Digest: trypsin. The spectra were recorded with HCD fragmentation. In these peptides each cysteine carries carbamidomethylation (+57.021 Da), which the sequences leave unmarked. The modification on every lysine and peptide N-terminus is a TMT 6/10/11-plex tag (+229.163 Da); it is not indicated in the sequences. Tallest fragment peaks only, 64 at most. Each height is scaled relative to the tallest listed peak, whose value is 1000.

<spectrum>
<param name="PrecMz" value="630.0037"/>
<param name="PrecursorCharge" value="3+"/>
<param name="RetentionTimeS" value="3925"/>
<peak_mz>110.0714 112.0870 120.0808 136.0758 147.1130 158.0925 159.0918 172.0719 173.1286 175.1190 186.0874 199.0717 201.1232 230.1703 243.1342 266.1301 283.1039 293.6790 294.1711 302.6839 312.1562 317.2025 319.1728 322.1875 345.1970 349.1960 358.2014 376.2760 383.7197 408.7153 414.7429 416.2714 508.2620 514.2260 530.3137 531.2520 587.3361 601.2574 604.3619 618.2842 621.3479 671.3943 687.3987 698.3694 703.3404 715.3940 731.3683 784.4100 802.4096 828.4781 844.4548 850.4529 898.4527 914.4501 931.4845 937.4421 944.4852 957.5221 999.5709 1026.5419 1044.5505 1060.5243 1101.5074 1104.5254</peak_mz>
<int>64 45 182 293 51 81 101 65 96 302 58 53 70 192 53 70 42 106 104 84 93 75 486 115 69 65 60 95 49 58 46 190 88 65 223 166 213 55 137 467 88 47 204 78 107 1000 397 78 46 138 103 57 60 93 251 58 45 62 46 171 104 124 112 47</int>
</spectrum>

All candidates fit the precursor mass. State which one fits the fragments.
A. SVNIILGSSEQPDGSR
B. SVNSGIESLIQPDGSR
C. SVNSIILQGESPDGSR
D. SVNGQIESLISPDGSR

D
In terms of matched b and y ions, the counts are 7 for A, 7 for B, 8 for C and 17 for D.

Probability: 99%
Annotated peaks: b5 715.39, y3 319.17, y6 618.28, y7 731.37, y1 175.12, y9 931.48, b3 530.31, b4 587.34, a5 687.40, intact tag 230.17, b2 416.27, b8-H2O 1026.54, y5 531.25, b6 828.48, y10 1060.52, b8 1044.55, y8 844.45, internal SL-CO 173.13, y9-NH3 914.45, y1-NH3 158.09, b5-NH3 698.37, b1 317.20, internal SL 201.12, y5^2 266.13, y5-NH3 514.23, internal NG 172.07, b7 957.52, internal GQ 186.09, y6-NH3 601.26, internal IE 243.13, immonium R-NH3 112.09